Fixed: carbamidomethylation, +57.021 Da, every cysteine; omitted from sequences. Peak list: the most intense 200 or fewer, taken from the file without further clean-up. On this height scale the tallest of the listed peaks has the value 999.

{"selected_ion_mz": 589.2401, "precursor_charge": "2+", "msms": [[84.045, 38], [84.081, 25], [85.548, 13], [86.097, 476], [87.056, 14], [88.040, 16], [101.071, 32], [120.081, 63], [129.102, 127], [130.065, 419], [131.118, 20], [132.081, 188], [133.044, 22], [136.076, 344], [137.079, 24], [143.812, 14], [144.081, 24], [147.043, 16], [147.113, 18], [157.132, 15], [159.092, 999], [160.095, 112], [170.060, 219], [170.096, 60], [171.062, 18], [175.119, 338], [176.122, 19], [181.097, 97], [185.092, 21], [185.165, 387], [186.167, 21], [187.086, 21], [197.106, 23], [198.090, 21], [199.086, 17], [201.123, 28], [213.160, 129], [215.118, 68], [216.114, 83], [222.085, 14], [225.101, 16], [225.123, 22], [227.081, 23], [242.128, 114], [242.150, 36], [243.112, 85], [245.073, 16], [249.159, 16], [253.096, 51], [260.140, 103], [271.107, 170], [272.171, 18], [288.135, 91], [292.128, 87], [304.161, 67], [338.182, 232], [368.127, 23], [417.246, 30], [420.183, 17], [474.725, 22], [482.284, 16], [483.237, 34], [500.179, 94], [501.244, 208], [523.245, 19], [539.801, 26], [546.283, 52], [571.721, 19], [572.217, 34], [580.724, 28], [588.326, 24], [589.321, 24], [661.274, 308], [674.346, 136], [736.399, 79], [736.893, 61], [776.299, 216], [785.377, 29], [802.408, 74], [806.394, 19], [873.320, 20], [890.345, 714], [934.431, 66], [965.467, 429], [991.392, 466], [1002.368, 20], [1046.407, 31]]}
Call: WTNDCYYR
Match confidence: very high
Elemental formula: C52H68N14O16S
Precursor mass error: -0.2 ppm
Explained intensity: 48%
Protein's organism: Nematostella vectensis
Measured neutral mass: 1176.466 Da
Stretches of unproven order: none
Peak identities:
- W immonium, 159.092
- y(6), 890.345
- y(7), 991.392
- Y immonium, 136.076
- y(1), 175.119
- y(4), 661.274
- y(2), 338.182
- y(5), 776.299
- y(3), 501.244
- W immonium isotope, 160.095
- a(2), 260.140
- b(4)-NH3, 500.179
- b(2), 288.135
- y(3)-H2O, 483.237
- parent-NH3 2+, 580.724
- Y immonium isotope, 137.079
- C(cam) immonium, 133.044
- y(6)-NH3, 873.320
- y(1) isotope, 176.122
- D immonium, 88.040
- N immonium, 87.056

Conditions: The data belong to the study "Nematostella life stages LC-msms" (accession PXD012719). Sample source (organism): Nematostella vectensis. Enzyme: trypsin. Instrument used: Q Exactive. The software merged each recognised isotope cluster into one peak at charge 1.